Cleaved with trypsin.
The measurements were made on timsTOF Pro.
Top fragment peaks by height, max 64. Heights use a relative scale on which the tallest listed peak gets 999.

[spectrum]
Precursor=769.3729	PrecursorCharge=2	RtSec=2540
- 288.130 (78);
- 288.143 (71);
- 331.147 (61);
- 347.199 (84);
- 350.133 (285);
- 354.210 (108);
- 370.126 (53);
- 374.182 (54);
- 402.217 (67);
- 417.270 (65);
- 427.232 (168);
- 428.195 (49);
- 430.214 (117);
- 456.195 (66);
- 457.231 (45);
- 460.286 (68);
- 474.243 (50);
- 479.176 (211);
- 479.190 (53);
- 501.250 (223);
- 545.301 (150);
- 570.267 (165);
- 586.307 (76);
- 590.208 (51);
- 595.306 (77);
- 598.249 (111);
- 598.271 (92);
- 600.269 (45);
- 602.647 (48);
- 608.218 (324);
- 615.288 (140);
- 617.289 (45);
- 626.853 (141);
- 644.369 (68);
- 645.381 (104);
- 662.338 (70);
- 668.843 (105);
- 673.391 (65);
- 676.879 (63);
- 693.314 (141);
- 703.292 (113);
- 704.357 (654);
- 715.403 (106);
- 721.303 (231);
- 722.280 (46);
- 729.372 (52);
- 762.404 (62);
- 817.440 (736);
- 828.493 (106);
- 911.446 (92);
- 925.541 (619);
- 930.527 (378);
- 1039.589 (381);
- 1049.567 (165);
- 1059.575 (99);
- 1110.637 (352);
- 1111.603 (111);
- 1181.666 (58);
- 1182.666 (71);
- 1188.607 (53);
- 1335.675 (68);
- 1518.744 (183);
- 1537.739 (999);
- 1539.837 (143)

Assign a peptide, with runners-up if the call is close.
YGEEEIIDELATR
Certainty: 0.99

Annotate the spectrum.
347.199 (y3), 350.133 (b3), 460.286 (y4), 479.176 (b4), 590.208 (b5-18), 608.218 (b5), 703.292 (b6-18), 704.357 (y6), 721.303 (b6), 817.440 (y7), 930.527 (y8), 1059.575 (y9), 1188.607 (y10), 1537.739 (prec)

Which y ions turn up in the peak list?
y3, y4, y6, y7, y8, y9 and y10.

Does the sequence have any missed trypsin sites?
The peptide contains none.